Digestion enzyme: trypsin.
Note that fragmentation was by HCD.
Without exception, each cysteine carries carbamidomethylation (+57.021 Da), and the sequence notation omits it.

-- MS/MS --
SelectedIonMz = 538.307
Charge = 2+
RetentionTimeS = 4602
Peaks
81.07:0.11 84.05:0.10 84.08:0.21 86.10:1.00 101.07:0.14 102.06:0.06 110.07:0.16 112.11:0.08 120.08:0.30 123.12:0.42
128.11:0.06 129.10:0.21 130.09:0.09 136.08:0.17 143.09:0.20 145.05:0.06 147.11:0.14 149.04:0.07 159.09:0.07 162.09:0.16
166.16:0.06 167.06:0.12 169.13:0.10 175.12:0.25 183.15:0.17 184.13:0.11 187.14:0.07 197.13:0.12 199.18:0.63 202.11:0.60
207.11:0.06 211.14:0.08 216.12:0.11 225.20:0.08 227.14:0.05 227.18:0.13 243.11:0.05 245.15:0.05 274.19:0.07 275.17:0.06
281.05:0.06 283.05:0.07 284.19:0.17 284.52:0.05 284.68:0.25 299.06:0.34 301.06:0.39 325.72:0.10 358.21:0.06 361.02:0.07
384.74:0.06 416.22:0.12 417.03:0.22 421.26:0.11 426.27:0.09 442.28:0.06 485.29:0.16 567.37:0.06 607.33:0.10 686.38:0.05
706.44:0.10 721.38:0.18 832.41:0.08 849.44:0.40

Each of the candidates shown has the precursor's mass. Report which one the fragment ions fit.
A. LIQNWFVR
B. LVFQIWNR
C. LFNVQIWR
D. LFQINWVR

Candidate A.

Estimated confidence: confident, 99%
Fragment matches: 84.05 = Q-NH3 immonium | 86.10 = L/I immonium | 101.07 = Q immonium | 120.08 = F immonium | 159.09 = W immonium | 175.12 = y1 | 199.18 = a2 | 227.18 = b2 | 274.19 = y2 | 421.26 = y3 | 607.33 = y4 | 721.38 = y5 | 832.41 = y6-NH3 | 849.44 = y6